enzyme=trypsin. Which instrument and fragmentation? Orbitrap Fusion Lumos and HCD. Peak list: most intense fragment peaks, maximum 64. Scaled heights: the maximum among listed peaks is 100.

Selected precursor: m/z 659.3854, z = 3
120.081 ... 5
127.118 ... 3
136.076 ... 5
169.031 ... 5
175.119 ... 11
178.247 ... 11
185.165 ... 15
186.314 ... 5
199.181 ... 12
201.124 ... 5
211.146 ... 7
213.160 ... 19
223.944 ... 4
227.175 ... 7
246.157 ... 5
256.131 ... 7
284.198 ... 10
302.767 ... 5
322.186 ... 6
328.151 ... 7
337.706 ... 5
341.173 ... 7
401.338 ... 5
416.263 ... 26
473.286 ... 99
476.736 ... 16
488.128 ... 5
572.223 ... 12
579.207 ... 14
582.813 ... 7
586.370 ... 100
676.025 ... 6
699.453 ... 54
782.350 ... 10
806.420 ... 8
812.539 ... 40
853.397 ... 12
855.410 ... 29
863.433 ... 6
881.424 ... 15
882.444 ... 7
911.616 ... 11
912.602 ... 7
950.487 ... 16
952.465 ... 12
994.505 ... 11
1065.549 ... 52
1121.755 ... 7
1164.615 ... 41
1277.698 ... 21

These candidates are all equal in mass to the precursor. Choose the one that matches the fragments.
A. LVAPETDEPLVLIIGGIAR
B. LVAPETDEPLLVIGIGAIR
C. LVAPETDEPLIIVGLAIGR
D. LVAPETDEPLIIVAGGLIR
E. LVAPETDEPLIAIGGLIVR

A

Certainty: confident
Peak identities: y1 175.12 | y2 246.16 | y4 416.26 | y5 473.29 | y6 586.37 | y7 699.45 | y8 812.54 | y9 911.62 | y11 1121.76 | b2 213.16 | b3 284.20 | b8 855.41 | b9 952.47 | b10 1065.55 | b11 1164.62 | b12 1277.70 | a2 185.17 | internal LI-CO 199.18 | internal PL 211.15 | internal LI 227.18 | internal PET 328.15 | internal PETDE 572.22